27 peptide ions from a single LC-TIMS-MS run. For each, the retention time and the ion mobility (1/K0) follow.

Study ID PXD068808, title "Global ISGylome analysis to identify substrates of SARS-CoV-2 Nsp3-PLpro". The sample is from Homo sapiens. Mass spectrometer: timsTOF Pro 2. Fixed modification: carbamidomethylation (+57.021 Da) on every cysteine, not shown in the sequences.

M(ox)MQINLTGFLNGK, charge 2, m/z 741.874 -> 1/K0 0.967, RT 43.6 min
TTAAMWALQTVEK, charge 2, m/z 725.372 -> 1/K0 0.931, RT 40.6 min
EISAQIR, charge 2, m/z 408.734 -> 1/K0 0.743, RT 22.4 min
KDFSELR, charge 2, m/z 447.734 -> 1/K0 0.758, RT 21.7 min
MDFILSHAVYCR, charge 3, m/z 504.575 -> 1/K0 0.798, RT 38.1 min
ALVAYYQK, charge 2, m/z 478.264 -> 1/K0 0.794, RT 27.3 min
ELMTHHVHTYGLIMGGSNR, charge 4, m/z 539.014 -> 1/K0 0.781, RT 28.9 min
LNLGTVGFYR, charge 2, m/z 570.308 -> 1/K0 0.859, RT 38.6 min
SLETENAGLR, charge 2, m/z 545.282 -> 1/K0 0.804, RT 23.7 min
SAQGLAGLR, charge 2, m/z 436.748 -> 1/K0 0.756, RT 25.8 min
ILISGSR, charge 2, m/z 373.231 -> 1/K0 0.729, RT 24.4 min
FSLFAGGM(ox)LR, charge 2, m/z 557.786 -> 1/K0 0.834, RT 40.5 min
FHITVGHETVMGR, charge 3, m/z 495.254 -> 1/K0 0.793, RT 29.7 min
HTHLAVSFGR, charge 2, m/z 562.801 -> 1/K0 0.844, RT 24.5 min
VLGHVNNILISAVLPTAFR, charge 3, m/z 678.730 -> 1/K0 0.842, RT 48.4 min
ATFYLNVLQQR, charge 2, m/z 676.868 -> 1/K0 0.930, RT 41.1 min
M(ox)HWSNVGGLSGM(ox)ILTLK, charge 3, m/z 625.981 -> 1/K0 0.871, RT 39.2 min
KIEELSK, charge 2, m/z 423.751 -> 1/K0 0.733, RT 16.3 min
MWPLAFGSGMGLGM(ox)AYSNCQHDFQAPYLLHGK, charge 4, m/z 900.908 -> 1/K0 1.035, RT 47.3 min
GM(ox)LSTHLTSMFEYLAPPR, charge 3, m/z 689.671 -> 1/K0 0.834, RT 45.0 min
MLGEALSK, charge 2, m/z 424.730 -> 1/K0 0.741, RT 26.1 min
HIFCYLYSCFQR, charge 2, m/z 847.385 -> 1/K0 1.020, RT 40.1 min
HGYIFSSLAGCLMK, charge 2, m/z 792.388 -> 1/K0 1.032, RT 42.0 min
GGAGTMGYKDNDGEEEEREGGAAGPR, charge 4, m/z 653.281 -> 1/K0 0.829, RT 20.6 min
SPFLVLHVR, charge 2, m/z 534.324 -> 1/K0 0.838, RT 35.6 min
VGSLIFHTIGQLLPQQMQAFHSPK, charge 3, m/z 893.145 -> 1/K0 1.101, RT 47.8 min
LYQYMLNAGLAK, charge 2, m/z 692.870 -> 1/K0 0.953, RT 37.7 min